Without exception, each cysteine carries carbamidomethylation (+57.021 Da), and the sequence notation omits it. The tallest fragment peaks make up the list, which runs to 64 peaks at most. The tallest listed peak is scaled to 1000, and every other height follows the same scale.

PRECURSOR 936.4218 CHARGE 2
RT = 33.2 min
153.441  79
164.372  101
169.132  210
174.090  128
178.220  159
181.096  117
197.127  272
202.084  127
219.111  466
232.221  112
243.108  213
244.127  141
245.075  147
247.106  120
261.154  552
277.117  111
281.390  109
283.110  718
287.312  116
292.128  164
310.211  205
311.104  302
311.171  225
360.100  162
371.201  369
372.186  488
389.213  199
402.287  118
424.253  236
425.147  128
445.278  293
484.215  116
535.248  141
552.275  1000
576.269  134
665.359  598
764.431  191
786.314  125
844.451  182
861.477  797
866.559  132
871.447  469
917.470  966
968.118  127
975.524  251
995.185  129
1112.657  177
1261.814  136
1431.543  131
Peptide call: M[Oxidation]YNDDELNPVLYQNK (firm, 99%)
Modifications: oxidation on M1
Formula: C81H122N20O29S
Calculated mass: 1870.8407 Da
Protein: DUF4254 domain-containing protein (Fjoh_1045, A5FL35)
Protein's organism: Flavobacterium johnsoniae
Precursor neutral mass: 1870.829 Da
Fragment annotation: 169.132 -> internal PV-CO, 197.127 -> internal PV, 243.108 -> internal QN, 244.127 -> y2-NH3, 245.075 -> internal DE, 247.106 -> b2-CH4SO, 261.154 -> y2, 283.110 -> a2, 292.128 -> internal YQ, 310.211 -> internal PVL, 311.104 -> b2, 311.171 -> internal NPV, 360.100 -> internal DDE, 371.201 -> y3-H2O, 372.186 -> y3-NH3, 389.213 -> y3, 424.253 -> internal LNPV, 425.147 -> b3, 535.248 -> y4-NH3, 552.275 -> y4, 665.359 -> y5, 764.431 -> y6, 844.451 -> y7-NH3, 861.477 -> y7, 975.524 -> y8

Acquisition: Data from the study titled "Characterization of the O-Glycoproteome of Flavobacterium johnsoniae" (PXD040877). Biological source: Flavobacterium johnsoniae UW101. Experimental condition: strain: UW101; material: soluble fraction; extract: SDS-PAGE gel bands, trypsin digest. Proteins were subjected to digestion with trypsin. Instrument = Orbitrap Fusion Lumos.